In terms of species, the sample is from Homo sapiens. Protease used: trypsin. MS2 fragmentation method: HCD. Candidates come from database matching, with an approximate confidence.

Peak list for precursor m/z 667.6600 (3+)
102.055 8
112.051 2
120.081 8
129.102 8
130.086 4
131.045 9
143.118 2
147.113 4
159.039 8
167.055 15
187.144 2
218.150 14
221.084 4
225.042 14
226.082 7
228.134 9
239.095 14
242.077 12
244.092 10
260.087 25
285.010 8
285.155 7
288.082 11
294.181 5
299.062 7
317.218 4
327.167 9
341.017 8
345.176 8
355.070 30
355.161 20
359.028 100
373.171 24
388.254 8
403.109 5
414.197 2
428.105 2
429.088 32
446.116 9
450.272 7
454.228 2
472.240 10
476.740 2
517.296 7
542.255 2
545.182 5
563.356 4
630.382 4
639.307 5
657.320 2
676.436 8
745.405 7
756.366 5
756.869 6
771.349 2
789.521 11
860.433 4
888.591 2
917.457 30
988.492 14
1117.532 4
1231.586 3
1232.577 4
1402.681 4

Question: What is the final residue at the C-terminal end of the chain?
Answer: K, that is, lysine.

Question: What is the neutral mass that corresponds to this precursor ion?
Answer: 1999.958 Da = 3 × (m/z − 1.00728).

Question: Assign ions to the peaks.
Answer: 102.055 is E immonium | 129.102 is y1-H2O | 130.086 is y1-NH3 | 131.045 is a1 | 147.113 is y1 | 159.039 is b1 | 218.150 is y2 | 242.077 is b2-H2O | 244.092 is internal-AGD | 260.087 is b2 | 285.155 is internal-VQG | 288.082 is internal-GDD | 317.218 is y3 | 345.176 is a3 | 355.161 is b3-H2O | 373.171 is b3 | 388.254 is y4 | 414.197 is internal-GLNE | 454.228 is b4-H2O | 472.240 is b4 | 517.296 is y5 | 630.382 is y6 | 639.307 is b6-H2O | 657.320 is b6 | 745.405 is y7 | 756.366 is y15-H2O²⁺ | 756.869 is y15-NH3²⁺ | 860.433 is y8 | 917.457 is y9 | 988.492 is y10 | 1117.532 is y11 | 1231.586 is y12

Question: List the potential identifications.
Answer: (carb)-DTLVQGLNEAGDDLEAVAK
P(correct): 99%